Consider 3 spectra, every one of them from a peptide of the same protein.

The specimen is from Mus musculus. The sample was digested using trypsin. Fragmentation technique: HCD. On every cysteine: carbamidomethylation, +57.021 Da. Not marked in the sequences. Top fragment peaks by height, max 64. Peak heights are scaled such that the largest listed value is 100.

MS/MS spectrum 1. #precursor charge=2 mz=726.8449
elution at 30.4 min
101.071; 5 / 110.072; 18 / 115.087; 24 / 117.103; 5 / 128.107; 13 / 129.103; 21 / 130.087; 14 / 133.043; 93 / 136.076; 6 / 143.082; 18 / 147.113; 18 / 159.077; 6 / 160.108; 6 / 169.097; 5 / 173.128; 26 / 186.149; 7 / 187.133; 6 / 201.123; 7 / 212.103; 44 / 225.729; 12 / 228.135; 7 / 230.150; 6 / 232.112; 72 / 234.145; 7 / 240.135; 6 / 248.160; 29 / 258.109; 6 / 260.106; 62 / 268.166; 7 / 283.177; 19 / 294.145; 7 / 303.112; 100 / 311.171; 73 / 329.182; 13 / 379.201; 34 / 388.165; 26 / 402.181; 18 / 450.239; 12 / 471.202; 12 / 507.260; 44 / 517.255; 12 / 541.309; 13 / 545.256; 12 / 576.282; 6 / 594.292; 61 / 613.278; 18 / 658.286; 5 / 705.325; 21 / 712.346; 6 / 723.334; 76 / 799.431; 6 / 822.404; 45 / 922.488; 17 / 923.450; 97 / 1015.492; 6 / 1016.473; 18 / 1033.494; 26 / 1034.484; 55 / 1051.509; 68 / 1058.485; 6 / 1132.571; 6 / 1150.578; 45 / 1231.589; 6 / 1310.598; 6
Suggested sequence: (+43.01)-VCVQTVESGAMTK [0.85]
Peak annotations: 101.071 -> imm(Q); 115.087 -> a1+; 129.103 -> y1-H2O+; 130.087 -> y1-NH3+; 133.043 -> imm(C(cam)); 143.082 -> b1+; 147.113 -> y1+; 173.128 -> internal TV-CO; 201.123 -> internal TV; 228.135 -> internal VQ; 230.150 -> y2-H2O+; 232.112 -> internal CV-CO; 248.160 -> y2+; 260.106 -> internal CV; 303.112 -> b2+; 311.171 -> internal VQT-H2O; 329.182 -> internal VQT; 379.201 -> y3+; 388.165 -> internal CVQ; 402.181 -> b3+; 450.239 -> y4+; 507.260 -> y5+; 517.255 -> y10-H2O++; 576.282 -> y6-H2O+; 594.292 -> y6+; 613.278 -> b5-H2O+; 705.325 -> y7-H2O+; 712.346 -> b6-H2O+; 723.334 -> y7+; 822.404 -> y8+; 923.450 -> y9+; 1033.494 -> y10-H2O+; 1034.484 -> y10-NH3+; 1051.509 -> y10+; 1132.571 -> y11-H2O+; 1150.578 -> y11+; 1310.598 -> y12+

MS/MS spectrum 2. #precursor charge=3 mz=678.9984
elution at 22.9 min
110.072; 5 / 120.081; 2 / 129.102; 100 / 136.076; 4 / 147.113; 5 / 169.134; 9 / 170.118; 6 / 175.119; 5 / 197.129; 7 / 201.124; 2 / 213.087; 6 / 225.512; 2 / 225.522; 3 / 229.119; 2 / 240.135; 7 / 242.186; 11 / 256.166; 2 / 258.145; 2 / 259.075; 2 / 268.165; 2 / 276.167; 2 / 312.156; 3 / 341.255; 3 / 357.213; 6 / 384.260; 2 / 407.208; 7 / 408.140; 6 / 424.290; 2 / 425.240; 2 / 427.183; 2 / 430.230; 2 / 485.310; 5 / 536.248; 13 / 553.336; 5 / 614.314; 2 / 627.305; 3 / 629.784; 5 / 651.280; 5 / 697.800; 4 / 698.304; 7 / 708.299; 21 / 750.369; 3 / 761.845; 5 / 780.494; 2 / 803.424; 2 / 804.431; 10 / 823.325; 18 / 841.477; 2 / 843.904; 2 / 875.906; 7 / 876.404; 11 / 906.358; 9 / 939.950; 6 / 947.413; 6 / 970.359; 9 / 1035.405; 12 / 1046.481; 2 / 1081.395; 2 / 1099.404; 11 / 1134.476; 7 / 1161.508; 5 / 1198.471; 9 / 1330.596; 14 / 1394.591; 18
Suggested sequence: (+43.01)-IKVEKPVVEM(+15.99)DGDEMTR [0.90]
Peak annotations: 129.102 -> a1+; 169.134 -> internal PV-CO; 175.119 -> y1+; 197.129 -> internal PV; 201.124 -> internal VE-CO; 229.119 -> internal VE; 240.135 -> internal EK-H2O; 258.145 -> internal EK; 268.165 -> b2-NH3+; 276.167 -> y2+; 357.213 -> internal KVE; 384.260 -> b3+; 407.208 -> y3+; 424.290 -> internal KPVV; 425.240 -> internal PVVE; 485.310 -> internal KVEK; 536.248 -> y4+; 651.280 -> y5+; 697.800 -> y12++; 698.304 -> y12++ iso1; 708.299 -> y6+; 750.369 -> b13++; 761.845 -> y13++; 823.325 -> y7+; 843.904 -> y15-CH4SO++; 875.906 -> y15++; 876.404 -> y15++ iso1; 906.358 -> y8-CH4SO+; 939.950 -> y16++; 970.359 -> y8+; 1035.405 -> y9-CH4SO+; 1081.395 -> y9-H2O+; 1099.404 -> y9+; 1134.476 -> y10-CH4SO+; 1198.471 -> y10+; 1330.596 -> y12-CH4SO+; 1394.591 -> y12+

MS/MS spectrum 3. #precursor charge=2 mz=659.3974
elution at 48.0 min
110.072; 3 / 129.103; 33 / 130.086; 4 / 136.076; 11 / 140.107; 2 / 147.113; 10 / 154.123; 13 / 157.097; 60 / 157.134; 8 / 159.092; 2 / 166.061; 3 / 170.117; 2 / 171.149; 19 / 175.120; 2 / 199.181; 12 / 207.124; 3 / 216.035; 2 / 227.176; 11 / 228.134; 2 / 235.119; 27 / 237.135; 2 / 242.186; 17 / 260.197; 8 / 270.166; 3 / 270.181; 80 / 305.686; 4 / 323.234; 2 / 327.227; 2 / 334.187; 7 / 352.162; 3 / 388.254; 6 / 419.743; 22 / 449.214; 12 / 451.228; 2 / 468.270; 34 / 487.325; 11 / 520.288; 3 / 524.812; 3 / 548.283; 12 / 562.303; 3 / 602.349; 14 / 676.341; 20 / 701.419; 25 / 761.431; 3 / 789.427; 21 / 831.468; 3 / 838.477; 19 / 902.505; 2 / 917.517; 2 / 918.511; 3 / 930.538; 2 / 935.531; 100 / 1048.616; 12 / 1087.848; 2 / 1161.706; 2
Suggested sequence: (+43.01)-LILPHVDVQLK [0.90]
Peak annotations: 110.072 -> imm(H); 129.103 -> a1+; 130.086 -> y1-NH3+; 147.113 -> y1+; 157.097 -> b1+; 199.181 -> internal IL-CO; 207.124 -> internal PH-CO; 227.176 -> internal IL; 228.134 -> internal VQ; 235.119 -> internal PH; 237.135 -> internal HV; 242.186 -> a2+; 260.197 -> y2+; 270.181 -> b2+; 334.187 -> internal PHV; 352.162 -> internal HVD; 388.254 -> y3+; 419.743 -> y7++; 449.214 -> internal PHVD; 451.228 -> internal HVDV; 468.270 -> y8++; 487.325 -> y4+; 524.812 -> y9++; 548.283 -> internal PHVDV; 602.349 -> y5+; 676.341 -> internal PHVDVQ; 701.419 -> y6+; 831.468 -> b7+; 838.477 -> y7+; 917.517 -> y8-H2O+; 918.511 -> y8-NH3+; 930.538 -> b8+; 935.531 -> y8+; 1048.616 -> y9+; 1161.706 -> y10+

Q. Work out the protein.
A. Isocitrate dehydrogenase [NADP], mitochondrial (Idh2, P54071).

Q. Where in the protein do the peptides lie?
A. IKVEKPVVEMDGDEMTR (44-60), LILPHVDVQLK (70-80), VCVQTVESGAMTK (401-413).

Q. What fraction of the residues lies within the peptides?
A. 41 out of 452 residues (9%).